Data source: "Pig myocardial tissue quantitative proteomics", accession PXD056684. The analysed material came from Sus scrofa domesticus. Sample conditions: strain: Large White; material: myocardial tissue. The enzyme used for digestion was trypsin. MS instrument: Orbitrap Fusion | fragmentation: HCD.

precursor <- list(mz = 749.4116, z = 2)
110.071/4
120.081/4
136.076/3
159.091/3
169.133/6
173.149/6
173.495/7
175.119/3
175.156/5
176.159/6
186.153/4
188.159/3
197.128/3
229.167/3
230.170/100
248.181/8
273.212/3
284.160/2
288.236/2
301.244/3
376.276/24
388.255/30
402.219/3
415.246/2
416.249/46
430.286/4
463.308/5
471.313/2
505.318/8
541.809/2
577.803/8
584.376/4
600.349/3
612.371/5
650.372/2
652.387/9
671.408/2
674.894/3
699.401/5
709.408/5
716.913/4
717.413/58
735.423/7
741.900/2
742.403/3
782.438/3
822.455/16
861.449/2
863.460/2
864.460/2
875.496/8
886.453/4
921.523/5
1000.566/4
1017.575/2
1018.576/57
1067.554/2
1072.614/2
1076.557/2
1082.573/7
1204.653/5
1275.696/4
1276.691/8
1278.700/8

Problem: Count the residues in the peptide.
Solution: It contains 8 residues.

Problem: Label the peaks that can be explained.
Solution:
| m/z | ion |
|---|---|
| 376.276 | y1 |
| 505.318 | y2 |
| 652.387 | y3 |
| 886.453 | y5 |
| 1082.573 | y7 |
| 416.249 | b1 |
| 612.371 | b3 |
| 699.401 | b4 |
| 735.423 | y4-CH4SO |
| 822.455 | y5-CH4SO |
| 921.523 | y6-CH4SO |
| 1018.576 | y7-CH4SO |
| 782.438 | b5-CH4SO |
| 388.255 | a1 |
| 584.376 | a3 |
| 671.408 | a4 |
| 717.413 | p-CH4SO 2+ |
| 284.160 | int. PVS |
| 120.081 | immonium F |
| 159.091 | immonium W |
| 230.170 | intact tag |

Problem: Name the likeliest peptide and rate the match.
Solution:
1. (tmt)-WPVSM(ox)FEK(tmt) (99%)

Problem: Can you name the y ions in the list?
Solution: y1, y2, y3, y5 and y7.